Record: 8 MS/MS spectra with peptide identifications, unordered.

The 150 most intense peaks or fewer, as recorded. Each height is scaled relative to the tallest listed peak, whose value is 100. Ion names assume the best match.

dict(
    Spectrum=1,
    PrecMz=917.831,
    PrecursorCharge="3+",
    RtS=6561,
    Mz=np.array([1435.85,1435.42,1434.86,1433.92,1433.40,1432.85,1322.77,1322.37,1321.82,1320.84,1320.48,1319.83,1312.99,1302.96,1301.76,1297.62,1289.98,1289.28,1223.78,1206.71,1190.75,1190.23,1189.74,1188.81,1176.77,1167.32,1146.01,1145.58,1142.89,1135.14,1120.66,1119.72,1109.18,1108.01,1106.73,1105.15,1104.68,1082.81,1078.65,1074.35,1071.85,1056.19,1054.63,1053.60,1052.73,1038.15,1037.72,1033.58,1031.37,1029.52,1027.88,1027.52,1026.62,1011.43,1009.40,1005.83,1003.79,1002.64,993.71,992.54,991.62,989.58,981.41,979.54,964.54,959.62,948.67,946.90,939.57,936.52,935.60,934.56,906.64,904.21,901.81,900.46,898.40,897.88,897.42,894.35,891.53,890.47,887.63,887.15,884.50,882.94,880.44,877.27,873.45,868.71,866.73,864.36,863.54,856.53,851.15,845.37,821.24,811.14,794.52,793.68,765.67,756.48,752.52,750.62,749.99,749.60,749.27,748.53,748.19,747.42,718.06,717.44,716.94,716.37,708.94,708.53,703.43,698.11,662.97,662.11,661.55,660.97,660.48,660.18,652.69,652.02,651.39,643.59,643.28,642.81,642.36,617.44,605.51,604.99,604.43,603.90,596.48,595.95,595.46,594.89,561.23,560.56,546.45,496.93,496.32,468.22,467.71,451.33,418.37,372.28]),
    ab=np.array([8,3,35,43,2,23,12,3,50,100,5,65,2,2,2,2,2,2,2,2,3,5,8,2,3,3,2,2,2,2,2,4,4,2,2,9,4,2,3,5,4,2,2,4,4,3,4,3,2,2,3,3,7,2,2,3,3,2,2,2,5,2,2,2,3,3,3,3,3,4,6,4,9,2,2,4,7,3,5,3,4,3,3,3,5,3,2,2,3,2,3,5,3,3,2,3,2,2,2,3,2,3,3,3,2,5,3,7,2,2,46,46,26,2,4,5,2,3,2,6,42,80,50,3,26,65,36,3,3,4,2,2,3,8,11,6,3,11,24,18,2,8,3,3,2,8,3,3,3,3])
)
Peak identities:
y(6)	604.43
y(9)	939.57
y(10)	1026.62
y(13)²⁺	660.48
y(14)²⁺	716.94
b(1)	418.37
b(2)	546.45
b(3)	617.44
b(4)	748.53
b(5)	934.56
b(6)	991.62
b(7)	1119.72
b(7)²⁺	560.56
b(8)	1206.71
b(8)-NH3	1189.74
a(5)	906.64
b(9) or y(13)	1319.83
y(14) or b(10)	1432.85
b(6)+i	992.54
y(10)+i	1027.52
b(7)+i	1120.66
Rank 1: [TMTpro]-LQAMWGQSLLPPVSTSFTTGGLR
Confidence: near certain

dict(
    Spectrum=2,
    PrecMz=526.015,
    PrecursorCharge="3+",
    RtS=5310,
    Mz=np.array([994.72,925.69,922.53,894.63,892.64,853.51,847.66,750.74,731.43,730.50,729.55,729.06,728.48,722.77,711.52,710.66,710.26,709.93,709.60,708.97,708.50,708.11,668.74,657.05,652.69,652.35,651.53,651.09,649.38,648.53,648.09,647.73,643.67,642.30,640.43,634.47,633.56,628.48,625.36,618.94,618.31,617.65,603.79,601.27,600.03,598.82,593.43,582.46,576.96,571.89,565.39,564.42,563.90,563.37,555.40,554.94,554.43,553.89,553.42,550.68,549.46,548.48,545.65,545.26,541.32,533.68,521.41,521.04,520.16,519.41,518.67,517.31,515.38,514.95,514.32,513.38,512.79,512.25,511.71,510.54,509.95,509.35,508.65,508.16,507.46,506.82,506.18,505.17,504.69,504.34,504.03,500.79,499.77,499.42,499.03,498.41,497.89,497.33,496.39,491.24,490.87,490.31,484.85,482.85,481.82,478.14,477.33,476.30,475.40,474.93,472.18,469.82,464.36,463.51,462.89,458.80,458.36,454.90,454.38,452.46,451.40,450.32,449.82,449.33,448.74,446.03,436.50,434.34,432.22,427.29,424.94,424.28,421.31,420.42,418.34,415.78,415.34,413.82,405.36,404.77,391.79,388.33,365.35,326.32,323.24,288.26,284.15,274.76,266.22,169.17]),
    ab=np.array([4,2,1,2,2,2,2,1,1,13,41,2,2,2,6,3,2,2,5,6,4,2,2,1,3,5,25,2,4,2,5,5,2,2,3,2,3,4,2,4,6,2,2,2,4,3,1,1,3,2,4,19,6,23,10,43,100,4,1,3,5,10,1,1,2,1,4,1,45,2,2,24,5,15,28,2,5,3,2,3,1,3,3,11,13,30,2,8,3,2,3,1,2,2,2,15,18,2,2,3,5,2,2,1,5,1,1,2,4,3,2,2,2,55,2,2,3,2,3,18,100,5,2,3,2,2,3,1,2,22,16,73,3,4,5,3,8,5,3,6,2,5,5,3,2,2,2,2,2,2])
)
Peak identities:
y(1)	451.40
y(2)	564.42
y(3)	651.53
y(5)	847.66
y(5)²⁺	424.28
b(1)	418.34
b(3)	628.48
b(4)	729.55
b(6)²⁺	463.51
b(7)²⁺	506.82
b(8)²⁺	563.37
b(7)-H2O²⁺	497.89
b(8)-H2O²⁺	554.43
precursor-H2O³⁺	520.16
y(1)+i	452.46
y(2)+i	565.39
y(3)+i	652.35
b(4)+i	730.50
Rank 1: [TMTpro]-LPLTPVSLK[TMTpro]
Confidence: near certain

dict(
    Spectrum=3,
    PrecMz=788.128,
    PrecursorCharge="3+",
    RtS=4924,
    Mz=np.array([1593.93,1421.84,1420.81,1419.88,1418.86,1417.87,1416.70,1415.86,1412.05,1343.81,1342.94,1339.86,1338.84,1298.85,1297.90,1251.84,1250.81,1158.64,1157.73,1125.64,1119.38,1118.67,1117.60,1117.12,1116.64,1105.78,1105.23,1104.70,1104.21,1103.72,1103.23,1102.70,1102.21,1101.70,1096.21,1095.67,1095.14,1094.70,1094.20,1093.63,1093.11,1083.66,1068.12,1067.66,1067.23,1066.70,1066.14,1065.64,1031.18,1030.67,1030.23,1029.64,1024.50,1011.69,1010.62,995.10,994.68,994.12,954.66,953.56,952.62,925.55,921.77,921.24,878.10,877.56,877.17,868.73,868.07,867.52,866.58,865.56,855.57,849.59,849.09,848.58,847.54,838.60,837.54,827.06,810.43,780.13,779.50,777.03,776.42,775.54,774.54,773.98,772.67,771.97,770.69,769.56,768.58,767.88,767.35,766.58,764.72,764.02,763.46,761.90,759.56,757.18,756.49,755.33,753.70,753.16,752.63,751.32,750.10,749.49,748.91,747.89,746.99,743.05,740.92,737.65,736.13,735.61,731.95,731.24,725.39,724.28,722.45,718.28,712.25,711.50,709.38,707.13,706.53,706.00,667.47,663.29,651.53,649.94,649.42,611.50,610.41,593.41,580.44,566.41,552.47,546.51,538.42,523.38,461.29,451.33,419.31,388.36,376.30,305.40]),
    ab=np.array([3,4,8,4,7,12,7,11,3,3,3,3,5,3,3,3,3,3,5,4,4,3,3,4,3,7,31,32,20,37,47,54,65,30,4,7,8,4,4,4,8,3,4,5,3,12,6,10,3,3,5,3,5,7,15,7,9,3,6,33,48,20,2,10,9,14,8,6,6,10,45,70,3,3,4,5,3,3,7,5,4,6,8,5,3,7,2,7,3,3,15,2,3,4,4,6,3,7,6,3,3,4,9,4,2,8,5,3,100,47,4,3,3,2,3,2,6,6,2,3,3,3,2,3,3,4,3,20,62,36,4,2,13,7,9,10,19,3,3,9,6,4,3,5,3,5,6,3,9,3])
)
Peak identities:
y(6)	610.41
y(7)	711.50
y(9)	865.56
y(10)	1297.90
y(11)²⁺	706.00
y(14)³⁺	566.41
b(1)	376.30
b(2)	523.38
b(3)	580.44
b(4)	667.47
b(6)	837.54
b(7)	952.62
b(8)	1065.64
b(9)²⁺	749.49
b(13)²⁺	925.55
y(10)²⁺ or b(4)-H2O	649.42
y(6)+i	611.50
b(6)+i	838.60
y(9)+i	866.58
b(7)+i	953.56
Rank 1: [TMTpro]-AFGSGIDIK[TMTpro]PGTPPIAGR
Confidence: near certain

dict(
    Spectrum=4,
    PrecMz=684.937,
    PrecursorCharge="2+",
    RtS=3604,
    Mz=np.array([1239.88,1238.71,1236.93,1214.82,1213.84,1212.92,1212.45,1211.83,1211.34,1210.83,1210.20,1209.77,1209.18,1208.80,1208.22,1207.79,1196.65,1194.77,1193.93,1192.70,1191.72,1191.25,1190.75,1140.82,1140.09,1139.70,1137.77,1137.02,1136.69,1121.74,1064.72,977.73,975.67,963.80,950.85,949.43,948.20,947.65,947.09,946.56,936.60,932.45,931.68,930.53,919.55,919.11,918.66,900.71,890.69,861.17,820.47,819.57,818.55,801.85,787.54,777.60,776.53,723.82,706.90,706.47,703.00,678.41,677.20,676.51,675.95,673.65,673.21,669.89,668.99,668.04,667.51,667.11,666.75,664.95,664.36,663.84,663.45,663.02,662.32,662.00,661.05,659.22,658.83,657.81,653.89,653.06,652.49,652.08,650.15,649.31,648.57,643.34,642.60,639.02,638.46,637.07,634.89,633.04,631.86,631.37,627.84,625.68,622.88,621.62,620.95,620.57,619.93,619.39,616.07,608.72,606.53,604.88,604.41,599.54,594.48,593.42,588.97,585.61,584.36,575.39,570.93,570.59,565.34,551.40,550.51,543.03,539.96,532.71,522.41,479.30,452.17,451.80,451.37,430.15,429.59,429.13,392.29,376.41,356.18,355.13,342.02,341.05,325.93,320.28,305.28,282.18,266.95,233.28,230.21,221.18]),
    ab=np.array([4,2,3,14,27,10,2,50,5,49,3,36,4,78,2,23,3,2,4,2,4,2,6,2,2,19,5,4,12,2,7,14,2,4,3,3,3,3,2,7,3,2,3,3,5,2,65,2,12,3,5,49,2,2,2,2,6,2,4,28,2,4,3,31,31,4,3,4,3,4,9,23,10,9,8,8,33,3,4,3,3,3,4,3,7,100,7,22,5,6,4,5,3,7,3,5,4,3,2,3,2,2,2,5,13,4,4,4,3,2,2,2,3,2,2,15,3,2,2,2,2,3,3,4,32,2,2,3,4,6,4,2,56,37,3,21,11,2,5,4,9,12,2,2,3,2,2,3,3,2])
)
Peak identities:
y(2)	550.51
y(3)	663.45
y(5)	890.69
y(6)	977.73
b(1)	392.29
b(2)	479.30
b(3)	593.42
b(4)	706.47
b(5)	819.57
b(6)	918.66
b(3)-H2O	575.39
b(6)-H2O	900.71
y(1) or a(2)	451.37
precursor-H2O²⁺	675.95
y(2)+i	551.40
b(3)+i	594.48
b(5)+i	820.47
Rank 1: [TMTpro]-SSNILVK[TMTpro]
Confidence: near certain

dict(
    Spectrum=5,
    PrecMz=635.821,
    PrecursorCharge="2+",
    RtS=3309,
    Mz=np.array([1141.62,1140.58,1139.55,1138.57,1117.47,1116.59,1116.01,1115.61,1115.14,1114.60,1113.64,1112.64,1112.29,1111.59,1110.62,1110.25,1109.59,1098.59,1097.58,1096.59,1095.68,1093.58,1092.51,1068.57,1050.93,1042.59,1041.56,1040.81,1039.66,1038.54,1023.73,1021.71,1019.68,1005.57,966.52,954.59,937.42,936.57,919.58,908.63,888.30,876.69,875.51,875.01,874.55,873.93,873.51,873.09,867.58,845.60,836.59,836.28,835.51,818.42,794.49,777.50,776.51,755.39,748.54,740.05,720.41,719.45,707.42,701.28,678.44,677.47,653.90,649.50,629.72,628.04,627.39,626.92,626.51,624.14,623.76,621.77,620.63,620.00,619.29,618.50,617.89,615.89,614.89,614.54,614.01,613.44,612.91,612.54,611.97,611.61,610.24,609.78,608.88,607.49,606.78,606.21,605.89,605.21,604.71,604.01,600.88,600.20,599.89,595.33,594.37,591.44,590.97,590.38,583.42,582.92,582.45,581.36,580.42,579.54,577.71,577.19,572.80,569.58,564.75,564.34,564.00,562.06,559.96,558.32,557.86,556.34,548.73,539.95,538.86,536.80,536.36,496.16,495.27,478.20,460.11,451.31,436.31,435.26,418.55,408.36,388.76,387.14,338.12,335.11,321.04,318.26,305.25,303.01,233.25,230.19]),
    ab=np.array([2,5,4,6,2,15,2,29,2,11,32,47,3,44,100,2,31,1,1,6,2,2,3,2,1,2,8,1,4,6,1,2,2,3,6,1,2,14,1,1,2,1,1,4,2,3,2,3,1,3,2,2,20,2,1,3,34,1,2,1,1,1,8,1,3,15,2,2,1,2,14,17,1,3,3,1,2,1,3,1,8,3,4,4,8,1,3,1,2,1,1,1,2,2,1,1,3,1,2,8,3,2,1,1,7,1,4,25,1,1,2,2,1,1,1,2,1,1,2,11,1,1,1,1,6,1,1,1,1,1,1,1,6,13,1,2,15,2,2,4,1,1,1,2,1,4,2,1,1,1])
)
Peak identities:
y(3)	495.27
y(4)	594.37
y(5)	707.42
y(6)	835.51
b(1)	436.31
b(2)	564.34
b(3)	677.47
b(4)	776.51
b(5)	936.57
b(6)	1096.59
y(2)-NH3	318.26
y(3)-NH3	478.20
a(1)	408.36
a(4)	748.54
precursor-H2O²⁺	626.92
y(3)+i	496.16
y(4)+i	595.33
b(3)+i	678.44
b(4)+i	777.50
b(5)+i	937.42
b(6)+i	1097.58
Rank 1: [TMTpro]-MQLVC[Carbamidomethyl]C[Carbamidomethyl]R
Confidence: near certain

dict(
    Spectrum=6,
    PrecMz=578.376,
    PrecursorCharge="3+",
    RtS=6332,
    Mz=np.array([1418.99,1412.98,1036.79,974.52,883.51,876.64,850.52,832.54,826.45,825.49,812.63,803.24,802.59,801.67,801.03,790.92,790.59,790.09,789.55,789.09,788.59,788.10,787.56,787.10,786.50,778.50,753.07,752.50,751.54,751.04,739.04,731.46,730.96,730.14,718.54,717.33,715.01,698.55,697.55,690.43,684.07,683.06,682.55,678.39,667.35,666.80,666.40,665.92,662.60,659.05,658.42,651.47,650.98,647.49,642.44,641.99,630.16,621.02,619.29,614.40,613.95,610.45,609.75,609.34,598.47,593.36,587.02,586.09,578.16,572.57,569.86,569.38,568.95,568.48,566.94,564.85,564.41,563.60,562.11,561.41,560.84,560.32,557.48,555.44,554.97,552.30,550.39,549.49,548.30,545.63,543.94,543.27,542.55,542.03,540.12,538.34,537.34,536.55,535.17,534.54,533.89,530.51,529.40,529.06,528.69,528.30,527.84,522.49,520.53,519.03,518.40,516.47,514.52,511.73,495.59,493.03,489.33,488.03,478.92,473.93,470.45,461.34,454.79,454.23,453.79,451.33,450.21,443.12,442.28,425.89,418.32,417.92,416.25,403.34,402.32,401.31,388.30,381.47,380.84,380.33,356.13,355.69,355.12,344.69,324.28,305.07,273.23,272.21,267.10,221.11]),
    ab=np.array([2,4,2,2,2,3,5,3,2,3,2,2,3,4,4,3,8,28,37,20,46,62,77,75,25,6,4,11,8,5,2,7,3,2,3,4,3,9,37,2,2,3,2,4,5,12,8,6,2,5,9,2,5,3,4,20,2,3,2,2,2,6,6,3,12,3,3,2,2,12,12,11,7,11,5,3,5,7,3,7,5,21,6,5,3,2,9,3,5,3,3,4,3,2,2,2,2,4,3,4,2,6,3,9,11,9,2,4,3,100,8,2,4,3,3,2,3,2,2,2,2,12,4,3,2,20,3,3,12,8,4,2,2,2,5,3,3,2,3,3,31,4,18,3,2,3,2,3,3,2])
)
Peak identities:
y(1)	451.33
y(2)	598.47
y(3)	697.55
y(4)	812.63
y(5)	883.51
y(5)²⁺	442.28
y(6)²⁺	658.42
b(1)	418.32
b(3)²⁺	461.34
b(4)	1036.79
b(4)²⁺	519.03
b(5)²⁺	568.48
b(6)²⁺	641.99
precursor-H2O³⁺	572.57
y(3)+i	698.55
Rank 1: [TMTpro]-LK[TMTpro]ADVFK[TMTpro]
Confidence: near certain

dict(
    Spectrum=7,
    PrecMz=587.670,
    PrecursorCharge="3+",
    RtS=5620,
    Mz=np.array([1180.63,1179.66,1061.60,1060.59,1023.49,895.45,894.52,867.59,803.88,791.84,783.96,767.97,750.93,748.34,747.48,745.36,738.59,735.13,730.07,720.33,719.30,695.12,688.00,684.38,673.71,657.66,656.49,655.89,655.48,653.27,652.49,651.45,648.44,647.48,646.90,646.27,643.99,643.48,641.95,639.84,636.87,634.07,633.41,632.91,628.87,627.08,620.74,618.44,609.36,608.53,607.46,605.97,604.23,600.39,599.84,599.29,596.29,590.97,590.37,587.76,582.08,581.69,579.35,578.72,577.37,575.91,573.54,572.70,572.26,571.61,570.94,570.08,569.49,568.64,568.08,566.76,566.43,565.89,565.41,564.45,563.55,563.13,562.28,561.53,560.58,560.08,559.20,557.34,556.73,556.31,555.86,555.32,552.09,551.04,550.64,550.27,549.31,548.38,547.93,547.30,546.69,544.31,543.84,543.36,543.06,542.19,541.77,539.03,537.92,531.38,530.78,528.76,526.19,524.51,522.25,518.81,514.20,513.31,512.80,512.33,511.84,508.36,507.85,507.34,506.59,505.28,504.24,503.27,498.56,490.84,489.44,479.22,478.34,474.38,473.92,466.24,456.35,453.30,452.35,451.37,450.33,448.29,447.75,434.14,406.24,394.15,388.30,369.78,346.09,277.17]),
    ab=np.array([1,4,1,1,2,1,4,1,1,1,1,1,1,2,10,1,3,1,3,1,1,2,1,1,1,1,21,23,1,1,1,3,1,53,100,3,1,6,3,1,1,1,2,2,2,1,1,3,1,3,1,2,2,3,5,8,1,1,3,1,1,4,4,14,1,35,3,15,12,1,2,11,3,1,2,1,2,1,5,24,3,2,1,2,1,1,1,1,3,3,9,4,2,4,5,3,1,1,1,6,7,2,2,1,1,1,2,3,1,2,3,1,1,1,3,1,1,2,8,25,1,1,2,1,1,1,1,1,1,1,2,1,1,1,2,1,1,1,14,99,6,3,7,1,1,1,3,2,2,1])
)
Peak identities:
y(1)	451.37
y(2)	564.45
y(3)	651.45
y(4)	738.59
y(7)²⁺	572.70
b(2)	489.44
b(3)	618.44
b(4)	747.48
b(5)	894.52
b(5)²⁺	447.75
b(6)	1023.49
b(6)²⁺	512.33
b(7)²⁺	555.86
b(9)²⁺	655.89
b(8)-H2O	1179.66
b(9)-H2O²⁺	646.90
y(1)+i	452.35
y(2)+i	565.41
y(3)+i	652.49
b(4)+i	748.34
b(5)+i	895.45
b(8)-H2O+i	1180.63
Rank 1: [TMTpro]-AIEEFESSLK[TMTpro]
Confidence: near certain

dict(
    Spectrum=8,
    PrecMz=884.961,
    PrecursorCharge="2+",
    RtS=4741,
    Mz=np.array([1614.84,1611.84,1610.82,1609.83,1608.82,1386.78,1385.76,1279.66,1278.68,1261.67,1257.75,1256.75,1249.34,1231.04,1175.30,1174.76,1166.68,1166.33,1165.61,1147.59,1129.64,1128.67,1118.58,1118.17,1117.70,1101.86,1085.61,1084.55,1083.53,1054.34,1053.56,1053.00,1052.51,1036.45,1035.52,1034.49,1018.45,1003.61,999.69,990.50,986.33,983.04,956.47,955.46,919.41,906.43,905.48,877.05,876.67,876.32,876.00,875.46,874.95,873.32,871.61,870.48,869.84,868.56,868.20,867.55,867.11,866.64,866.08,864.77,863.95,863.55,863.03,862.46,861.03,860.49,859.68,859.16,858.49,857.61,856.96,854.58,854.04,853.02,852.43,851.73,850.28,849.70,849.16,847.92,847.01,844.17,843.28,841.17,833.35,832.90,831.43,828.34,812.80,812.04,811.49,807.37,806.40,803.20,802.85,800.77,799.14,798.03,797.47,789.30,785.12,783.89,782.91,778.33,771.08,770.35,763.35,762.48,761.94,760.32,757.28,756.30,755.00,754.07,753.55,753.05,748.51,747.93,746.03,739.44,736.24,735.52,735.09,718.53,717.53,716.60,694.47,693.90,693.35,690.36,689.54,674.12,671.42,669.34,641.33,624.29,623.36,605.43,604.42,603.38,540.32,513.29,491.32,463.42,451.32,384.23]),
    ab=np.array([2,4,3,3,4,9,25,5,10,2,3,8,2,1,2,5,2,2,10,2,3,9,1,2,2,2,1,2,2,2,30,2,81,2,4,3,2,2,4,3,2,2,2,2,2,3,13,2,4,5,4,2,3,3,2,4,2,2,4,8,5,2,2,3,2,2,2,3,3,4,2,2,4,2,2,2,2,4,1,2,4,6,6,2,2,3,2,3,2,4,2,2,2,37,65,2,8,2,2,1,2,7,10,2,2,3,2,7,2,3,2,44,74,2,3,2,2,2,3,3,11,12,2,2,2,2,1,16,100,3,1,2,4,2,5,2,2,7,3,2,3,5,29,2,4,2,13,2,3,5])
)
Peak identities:
y(3)	384.23
y(4)	513.29
y(5)	641.33
y(6)	770.35
y(9)	1052.51
y(10)	1165.61
y(11)	1278.68
b(1)	491.32
b(2)	604.42
b(3)	717.53
b(6)	999.69
b(7)	1128.67
b(8)	1256.75
b(9)	1385.76
b(10)²⁺	761.94
b(11)²⁺	811.49
y(5)-H2O	623.36
y(9)-H2O	1034.49
y(9)-NH3	1035.52
y(10)-H2O	1147.59
y(11)-NH3	1261.67
a(1)	463.42
a(3)	689.54
b(2)+i	605.43
b(3)+i	718.53
y(9)-NH3+i	1036.45
b(7)+i	1129.64
b(8)+i	1257.75
y(11)+i	1279.66
b(9)+i	1386.78
Rank 1: [TMTpro]-WLIPGQEQEHVE
Confidence: near certain

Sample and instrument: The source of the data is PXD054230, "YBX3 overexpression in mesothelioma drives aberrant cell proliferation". Derived from Homo sapiens. The study examines changes in RNA-binding proteins in malignant pleural mesothelioma using orthogonal organic phase separation (OOPS). Interfaces (RNA-bound proteins) and inputs (total proteome) of three patient-derived mesothelioma cell lines and healthy primary control cells grown under standard conditions were TMT-multiplexed and analysed, with each deposited result covering all cell lines. Sample conditions: material: cultured cells; extract: OOPS interface (RNA-bound proteins); mixed conditions: mesothelioma patient-derived cell lines 7T, 8T, 13T and healthy primary control cells. Digestion of the proteins employed trypsin. Fragmentation: CID; instrument: Orbitrap Fusion Lumos. MS2 resolution: low (0.5 m/z tolerance).